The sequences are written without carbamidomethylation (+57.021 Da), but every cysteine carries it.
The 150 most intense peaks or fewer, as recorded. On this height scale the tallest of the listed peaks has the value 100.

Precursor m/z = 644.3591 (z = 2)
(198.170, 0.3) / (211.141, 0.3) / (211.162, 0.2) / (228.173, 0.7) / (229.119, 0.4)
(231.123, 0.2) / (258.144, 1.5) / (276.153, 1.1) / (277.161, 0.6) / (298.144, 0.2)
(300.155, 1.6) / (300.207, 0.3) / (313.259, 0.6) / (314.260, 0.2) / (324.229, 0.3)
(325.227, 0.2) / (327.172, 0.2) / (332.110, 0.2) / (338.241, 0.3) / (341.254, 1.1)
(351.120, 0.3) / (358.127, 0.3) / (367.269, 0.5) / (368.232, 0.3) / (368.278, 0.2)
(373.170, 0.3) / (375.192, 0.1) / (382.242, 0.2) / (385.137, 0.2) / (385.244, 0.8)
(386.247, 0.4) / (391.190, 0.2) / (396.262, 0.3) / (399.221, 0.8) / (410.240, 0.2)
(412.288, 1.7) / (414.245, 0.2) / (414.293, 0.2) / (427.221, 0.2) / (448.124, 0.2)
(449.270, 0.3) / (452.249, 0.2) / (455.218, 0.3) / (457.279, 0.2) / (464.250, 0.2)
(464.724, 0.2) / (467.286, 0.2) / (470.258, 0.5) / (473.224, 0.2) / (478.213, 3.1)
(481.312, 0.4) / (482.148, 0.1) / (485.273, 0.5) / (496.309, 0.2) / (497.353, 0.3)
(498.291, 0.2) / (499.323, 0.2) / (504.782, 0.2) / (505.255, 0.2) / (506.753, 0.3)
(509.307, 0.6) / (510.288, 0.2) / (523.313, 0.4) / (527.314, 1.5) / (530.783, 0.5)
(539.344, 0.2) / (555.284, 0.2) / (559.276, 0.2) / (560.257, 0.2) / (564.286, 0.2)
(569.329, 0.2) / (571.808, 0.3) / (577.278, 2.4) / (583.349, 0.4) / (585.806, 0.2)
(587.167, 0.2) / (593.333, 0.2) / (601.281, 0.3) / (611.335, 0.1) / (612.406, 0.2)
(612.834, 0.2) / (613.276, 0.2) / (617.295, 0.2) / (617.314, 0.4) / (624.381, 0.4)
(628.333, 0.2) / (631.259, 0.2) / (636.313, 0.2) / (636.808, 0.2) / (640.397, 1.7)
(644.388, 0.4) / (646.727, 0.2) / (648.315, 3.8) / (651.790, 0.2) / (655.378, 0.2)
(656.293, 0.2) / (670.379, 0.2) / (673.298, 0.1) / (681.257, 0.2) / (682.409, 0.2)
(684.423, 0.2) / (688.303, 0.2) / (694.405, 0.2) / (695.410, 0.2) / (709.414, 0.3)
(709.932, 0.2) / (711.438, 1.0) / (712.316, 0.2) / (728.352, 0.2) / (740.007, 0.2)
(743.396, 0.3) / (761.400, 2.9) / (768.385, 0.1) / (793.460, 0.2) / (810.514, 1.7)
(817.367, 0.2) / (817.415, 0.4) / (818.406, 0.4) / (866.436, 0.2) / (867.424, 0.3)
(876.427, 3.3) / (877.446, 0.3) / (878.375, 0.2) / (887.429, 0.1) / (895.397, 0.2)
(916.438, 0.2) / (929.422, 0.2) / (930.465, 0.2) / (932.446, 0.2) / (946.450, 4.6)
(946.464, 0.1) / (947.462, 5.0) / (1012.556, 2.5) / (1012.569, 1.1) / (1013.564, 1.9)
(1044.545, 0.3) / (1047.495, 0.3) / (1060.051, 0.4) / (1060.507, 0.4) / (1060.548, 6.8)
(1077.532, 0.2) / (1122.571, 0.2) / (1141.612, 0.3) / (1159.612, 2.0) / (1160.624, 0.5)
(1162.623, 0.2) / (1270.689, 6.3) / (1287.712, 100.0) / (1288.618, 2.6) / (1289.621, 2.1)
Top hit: KVLADLAVSDEK, 0.99
Modified residues: none | Formula: C56H98N14O20 | Calculated mass: 1286.7082 Da | Error: -3.5 ppm | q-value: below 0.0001 | Protein match: Large ribosomal subunit protein bL20 (rplT, B2ULJ1) | Protein positions: 93-104
Annotated peaks:
* 211.141 = b2-NH3
* 228.173 = b2
* 258.144 = y2-H2O
* 276.153 = y2
* 300.155 = internal LAD
* 313.259 = a3
* 314.260 = a3 13C
* 324.229 = b3-NH3
* 341.254 = b3
* 373.170 = y3-H2O
* 399.221 = internal VLAD
* 412.288 = b4
* 449.270 = b9(2+)
* 478.213 = y4
* 499.323 = a5
* 509.307 = b5-H2O
* 510.288 = b5-NH3
* 527.314 = b5
* 530.783 = y10(2+)
* 559.276 = y5-H2O
* 560.257 = y5-NH3
* 577.278 = y5
* 612.406 = a6
* 640.397 = b6
* 648.315 = y6
* 694.405 = b7-NH3
* 711.438 = b7
* 743.396 = y7-H2O
* 761.400 = y7
* 810.514 = b8
* 876.427 = y8
* 947.462 = y9
* 1012.569 = b10
* 1060.548 = y10
* 1141.612 = b11
* 1159.612 = y11
* 1160.624 = y11 13C
* 1287.712 = parent

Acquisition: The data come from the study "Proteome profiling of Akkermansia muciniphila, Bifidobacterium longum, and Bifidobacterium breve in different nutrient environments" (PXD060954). Source organism: Akkermansia muciniphila ATCC BAA-835. Sample details: strain: ATCC BAA-835; treatment: monoculture; medium: BHI base medium; material: cell pellet; time: 24 h. Cleavage enzyme: trypsin. Measured on timsTOF Pro.